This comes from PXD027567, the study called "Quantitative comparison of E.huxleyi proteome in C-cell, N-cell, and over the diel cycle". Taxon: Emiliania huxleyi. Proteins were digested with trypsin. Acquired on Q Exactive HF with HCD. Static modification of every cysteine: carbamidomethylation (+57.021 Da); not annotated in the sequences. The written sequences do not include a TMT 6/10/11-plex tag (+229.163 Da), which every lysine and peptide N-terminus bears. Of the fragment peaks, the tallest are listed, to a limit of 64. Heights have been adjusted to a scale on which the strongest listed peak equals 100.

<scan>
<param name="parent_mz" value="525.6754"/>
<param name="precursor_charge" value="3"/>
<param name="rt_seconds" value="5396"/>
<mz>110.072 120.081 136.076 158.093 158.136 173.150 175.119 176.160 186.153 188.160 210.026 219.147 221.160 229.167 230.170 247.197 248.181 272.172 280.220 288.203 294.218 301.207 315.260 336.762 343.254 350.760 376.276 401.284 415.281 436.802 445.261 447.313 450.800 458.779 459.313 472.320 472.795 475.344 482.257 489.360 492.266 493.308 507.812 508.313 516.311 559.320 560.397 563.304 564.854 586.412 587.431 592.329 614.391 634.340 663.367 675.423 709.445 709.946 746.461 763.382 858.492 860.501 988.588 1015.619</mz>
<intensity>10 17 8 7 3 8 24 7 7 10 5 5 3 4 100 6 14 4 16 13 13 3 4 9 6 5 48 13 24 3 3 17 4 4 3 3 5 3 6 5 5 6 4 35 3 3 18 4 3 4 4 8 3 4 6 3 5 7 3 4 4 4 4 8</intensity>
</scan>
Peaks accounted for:
230.170	tag ion
294.218	b(1)^2
350.760	b(2)^2
376.276	y(1)
415.281	b(3)^2
447.313	y(2)
450.800	b(4)^2
508.313	b(5)^2
560.397	y(3)
564.854	b(6)^2
587.431	b(1)
675.423	y(4)
746.461	y(5)
988.588	y(7)
1015.619	b(5)
Sequences that fit:
  KLEADLAK (0.99)
Elemental formula: C63[13C]12H130N13[15N]3O19
Calculated mass: 1574.0012 Da
Matched intensity: 48%
Observed mass: 1574.004 Da
Order not shown by the fragments: none